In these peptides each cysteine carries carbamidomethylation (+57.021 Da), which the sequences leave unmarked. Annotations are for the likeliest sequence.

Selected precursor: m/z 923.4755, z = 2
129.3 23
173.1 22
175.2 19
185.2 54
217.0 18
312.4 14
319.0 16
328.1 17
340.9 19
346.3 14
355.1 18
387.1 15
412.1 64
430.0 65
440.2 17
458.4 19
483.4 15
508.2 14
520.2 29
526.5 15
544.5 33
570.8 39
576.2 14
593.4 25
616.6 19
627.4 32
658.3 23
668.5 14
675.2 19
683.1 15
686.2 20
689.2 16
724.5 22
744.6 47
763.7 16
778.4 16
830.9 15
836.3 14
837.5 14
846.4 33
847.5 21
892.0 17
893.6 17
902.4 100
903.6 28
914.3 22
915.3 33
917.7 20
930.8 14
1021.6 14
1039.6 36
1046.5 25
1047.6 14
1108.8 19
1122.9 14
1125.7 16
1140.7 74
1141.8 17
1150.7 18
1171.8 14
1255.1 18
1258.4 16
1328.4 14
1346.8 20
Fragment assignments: [(175.2, "y1 +R"), (902.4, "y10"), (1039.6, "y11 +H"), (1140.7, "y12 +T"), (570.8, "y12++"), (627.4, "y13++ +I"), (744.6, "y15++ +AY"), (837.5, "y17++ +VS"), (173.1, "b1 +[Carbamyl]-E"), (430.0, "b4 +VSA"), (593.4, "b5 +Y"), (1021.6, "y11-H2O"), (412.1, "b4-H2O"), (1141.8, "y12 isotope")]
Possible peptides:
1. [Carbamyl]-EVSAYITHGVLSGGAVSR: toss-up

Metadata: Taxon: Methylorubrum extorquens PA1. Experimental condition: strain: PA1; material: bacterial cells. The proteins had been digested by trypsin. Instrument: Orbitrap Fusion (fragmentation by HCD). Fragments were measured at unit resolution, so match them within 0.5 m/z.